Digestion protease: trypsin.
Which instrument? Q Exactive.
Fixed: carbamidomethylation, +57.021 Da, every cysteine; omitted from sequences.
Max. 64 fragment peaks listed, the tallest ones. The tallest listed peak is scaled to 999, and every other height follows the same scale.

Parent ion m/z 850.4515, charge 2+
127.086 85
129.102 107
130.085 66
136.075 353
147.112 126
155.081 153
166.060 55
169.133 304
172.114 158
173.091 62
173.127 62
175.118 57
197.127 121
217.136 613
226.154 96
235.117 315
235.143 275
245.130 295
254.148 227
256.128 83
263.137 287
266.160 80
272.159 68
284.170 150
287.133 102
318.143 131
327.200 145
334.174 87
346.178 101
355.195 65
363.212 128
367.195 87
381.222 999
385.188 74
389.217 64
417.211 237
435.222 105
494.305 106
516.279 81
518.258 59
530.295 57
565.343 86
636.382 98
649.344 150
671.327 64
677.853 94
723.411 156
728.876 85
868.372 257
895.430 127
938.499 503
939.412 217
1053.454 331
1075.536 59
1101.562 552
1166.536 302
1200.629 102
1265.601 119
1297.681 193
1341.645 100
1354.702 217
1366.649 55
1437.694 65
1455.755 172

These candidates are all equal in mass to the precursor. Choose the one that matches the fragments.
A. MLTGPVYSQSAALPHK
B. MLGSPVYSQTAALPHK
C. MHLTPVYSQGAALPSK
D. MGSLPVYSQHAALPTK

Option A, MLTGPVYSQSAALPHK. Matched ions (b and y): 17 for A, 8 for B, 1 for C and 1 for D.

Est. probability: 90%
Marked peaks:
int GP-CO	127.086
y1-H2O	129.102
y1-NH3	130.085
immonium Y	136.075
y1	147.112
int GP	155.081
int PV-CO	169.133
int PV	197.127
a2	217.136
int PH	235.117
b2	245.130
int GPV	254.148
int TGP	256.128
y2-H2O	266.160
int LTG	272.159
y2	284.170
int QSA	287.133
b3	346.178
int TGPV	355.195
y3-H2O	363.212
y3	381.222
b4-H2O	385.188
int GPVY	417.211
y4	494.305
y5	565.343
y6	636.382
y12++	649.344
y13++	677.853
y7	723.411
y9	938.499
y10	1101.562
y11	1200.629
y12	1297.681
y13	1354.702
y14	1455.755
Another precursor seems to contribute: VYATVLNAGNNTDGYK, charge 2, m/z 850.42; its peaks: b2 263.137, b3 334.174, y3 367.195, b4 435.222, y8 868.372, y9 939.412, y10 1053.454, y11 1166.536, y12 1265.601, y13 1366.649, y14 1437.694